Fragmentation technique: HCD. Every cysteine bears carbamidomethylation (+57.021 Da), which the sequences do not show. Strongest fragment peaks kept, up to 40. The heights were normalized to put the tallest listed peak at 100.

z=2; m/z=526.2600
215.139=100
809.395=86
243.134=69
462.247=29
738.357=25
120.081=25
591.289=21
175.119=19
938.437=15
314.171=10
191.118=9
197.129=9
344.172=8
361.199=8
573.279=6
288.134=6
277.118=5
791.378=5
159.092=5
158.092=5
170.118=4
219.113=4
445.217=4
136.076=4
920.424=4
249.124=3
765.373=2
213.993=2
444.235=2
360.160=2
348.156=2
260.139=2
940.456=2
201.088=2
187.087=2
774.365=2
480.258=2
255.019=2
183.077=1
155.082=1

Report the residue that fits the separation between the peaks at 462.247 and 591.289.
It works out to 129.042, which fits glutamate (E) (residue mass 129.043).

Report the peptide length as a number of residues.
8 amino acid residues.

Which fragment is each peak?
120.081 is immonium F, 158.092 is y1-NH3+, 159.092 is immonium W, 175.119 is y1+, 183.077 is int EA-H2O, 191.118 is int AF-CO, 201.088 is int EA, 215.139 is a2+, 219.113 is int AF, 243.134 is b2+, 249.124 is int FE-CO, 260.139 is int TW-CO, 277.118 is int FE, 288.134 is int TW, 314.171 is b3+, 344.172 is y2-NH3+, 348.156 is int EAF, 361.199 is y2+, 444.235 is y3-H2O+, 445.217 is y3-NH3+, 462.247 is y3+, 573.279 is y4-H2O+, 591.289 is y4+, 738.357 is y5+, 791.378 is y6-H2O+, 809.395 is y6+, 920.424 is y7-H2O+, 938.437 is y7+

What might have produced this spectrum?
IEAFETWR [very likely, 90%]

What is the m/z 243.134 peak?
The signal at m/z 243.134 is annotated b2+: the first 2 residues (IE), charge 1+.